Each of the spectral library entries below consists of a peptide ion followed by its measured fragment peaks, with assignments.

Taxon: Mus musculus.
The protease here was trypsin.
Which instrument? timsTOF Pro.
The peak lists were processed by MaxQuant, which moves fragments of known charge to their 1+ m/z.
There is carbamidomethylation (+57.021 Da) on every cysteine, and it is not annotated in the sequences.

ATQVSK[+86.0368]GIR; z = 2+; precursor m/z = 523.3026
mz 238.155 intens 13
mz 256.165 intens 12
mz 271.175 intens 12 y2-NH3
mz 283.138 intens 66 b3-H2O
mz 301.152 intens 86 b3
mz 345.227 intens 93 y3
mz 372.229 intens 32
mz 382.207 intens 14 b4-H2O
mz 399.261 intens 14
mz 400.217 intens 68 b4
mz 410.734 intens 13
mz 423.190 intens 15
mz 448.261 intens 15
mz 458.258 intens 19 VSK[+86.0368]G internal
mz 461.255 intens 15
mz 470.767 intens 15
mz 478.777 intens 15 y8-H2O^2
mz 483.768 intens 19
mz 494.266 intens 23
mz 506.785 intens 16
mz 514.261 intens 17
mz 516.299 intens 16
mz 534.643 intens 27
mz 559.354 intens 181 y4
mz 628.370 intens 27 y5-H2O
mz 646.386 intens 1000 y5
mz 647.460 intens 13
mz 683.375 intens 40 b6-H2O
mz 728.449 intens 10
mz 741.363 intens 11 b7-NH3
mz 745.456 intens 995 y6
mz 745.559 intens 11
mz 748.409 intens 15
mz 754.400 intens 12
mz 758.402 intens 44 b7
mz 807.448 intens 11
mz 821.429 intens 21
mz 843.487 intens 16
mz 845.455 intens 12
mz 853.489 intens 27 b8-H2O
mz 855.501 intens 348 y7-H2O
mz 856.486 intens 121 y7-NH3
mz 869.370 intens 11
mz 871.490 intens 60 b8
mz 873.517 intens 815 y7
mz 974.566 intens 97 y8
mz 986.519 intens 16
mz 1003.496 intens 26
mz 1010.551 intens 61
mz 1027.586 intens 234
mz 1045.523 intens 39
mz 1045.600 intens 372 precursor
mz 1296.054 intens 13
Certainty: 90%

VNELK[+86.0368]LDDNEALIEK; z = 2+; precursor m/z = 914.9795
mz 343.158 intens 19 b3
mz 389.238 intens 35 y3
mz 428.248 intens 14 a4
mz 456.249 intens 15 b4
mz 457.263 intens 31 ELK[+86.0368] internal
mz 502.322 intens 11 y4
mz 571.301 intens 14
mz 582.279 intens 16
mz 593.222 intens 11
mz 629.800 intens 11
mz 642.383 intens 12 a5
mz 653.349 intens 22 b5-NH3
mz 655.377 intens 13
mz 670.376 intens 209 b5
mz 715.865 intens 13
mz 767.430 intens 16
mz 776.364 intens 12
mz 783.455 intens 45 b6
mz 784.478 intens 10
mz 808.424 intens 17 y13^2
mz 814.436 intens 11
mz 816.447 intens 32 y7
mz 829.884 intens 10
mz 843.384 intens 16
mz 852.894 intens 14
mz 864.458 intens 15
mz 905.974 intens 24 precursor-H2O^2
mz 906.465 intens 67 precursor-NH3^2
mz 906.911 intens 10
mz 931.473 intens 45 y8
mz 952.472 intens 10
mz 1046.498 intens 176 y9
mz 1159.587 intens 119 y10
mz 1486.796 intens 42 y12
mz 1512.827 intens 25
mz 1553.802 intens 12 b13
mz 1555.833 intens 11
mz 1729.890 intens 28 y14
mz 1794.958 intens 48
mz 1814.878 intens 22
mz 1827.134 intens 17
mz 1828.953 intens 849 precursor
mz 1831.883 intens 1000
Certainty: 90%

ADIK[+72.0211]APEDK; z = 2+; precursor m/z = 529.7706
mz 272.156 intens 14 a3
mz 300.153 intens 21 b3
mz 367.195 intens 10
mz 391.178 intens 26 y3
mz 470.232 intens 14
mz 472.273 intens 31 a4
mz 482.257 intens 26 b4-H2O
mz 488.234 intens 277 y4
mz 500.269 intens 166 b4
mz 541.261 intens 13 y5-H2O
mz 543.313 intens 19 a5
mz 553.293 intens 17 b5-H2O
mz 559.271 intens 559 y5
mz 571.306 intens 201 b5
mz 615.974 intens 12
mz 616.337 intens 11
mz 702.320 intens 10
mz 759.386 intens 607 y6
mz 769.370 intens 12
mz 797.401 intens 29 b7
mz 811.498 intens 13
mz 872.468 intens 481 y7
mz 913.443 intens 11
mz 987.495 intens 74 y8
mz 997.480 intens 19
mz 1040.521 intens 93
mz 1058.379 intens 14
mz 1058.532 intens 1000 precursor
mz 1060.579 intens 602
Certainty: 90%